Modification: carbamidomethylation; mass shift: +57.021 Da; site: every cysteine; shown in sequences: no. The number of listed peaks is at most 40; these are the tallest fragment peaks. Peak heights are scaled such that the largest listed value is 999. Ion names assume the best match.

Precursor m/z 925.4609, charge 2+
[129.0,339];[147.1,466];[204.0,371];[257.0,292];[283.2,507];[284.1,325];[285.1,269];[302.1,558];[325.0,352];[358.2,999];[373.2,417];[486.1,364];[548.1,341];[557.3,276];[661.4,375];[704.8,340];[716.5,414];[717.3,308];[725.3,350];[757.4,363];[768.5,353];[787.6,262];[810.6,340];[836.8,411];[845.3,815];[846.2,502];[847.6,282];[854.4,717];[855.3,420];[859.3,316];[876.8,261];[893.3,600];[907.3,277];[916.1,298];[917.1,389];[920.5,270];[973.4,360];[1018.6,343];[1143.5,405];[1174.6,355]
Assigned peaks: {"y1 +K": 147.1, "y3 +PN": 358.2, "y4 +Q": 486.1, "y5 +A": 557.3, "y7 +SL": 757.4, "y8 +P": 854.4, "y11 +TTS": 1143.5, "y1-H2O": 129.0, "p-H2O^2": 916.1, "y8+i": 855.3}
Peptide call: ASTSSTTATTSPSLAQPNK
Certainty: probable, 90%
Formula: C75H128N22O32 | Monoisotopic mass: 1848.9065 Da | Matched intensity: 29% | Bonds covered: 7 of 18 | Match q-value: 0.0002

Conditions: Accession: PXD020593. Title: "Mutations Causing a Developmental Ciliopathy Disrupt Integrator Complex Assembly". The study covers Drosophila melanogaster and Homo sapiens. Conditions of this sample: strain: S2. The peptides come from proteins digested with trypsin. Tandem mass spectra were obtained on Orbitrap Fusion. Expect fragment mass errors of up to 0.5 m/z.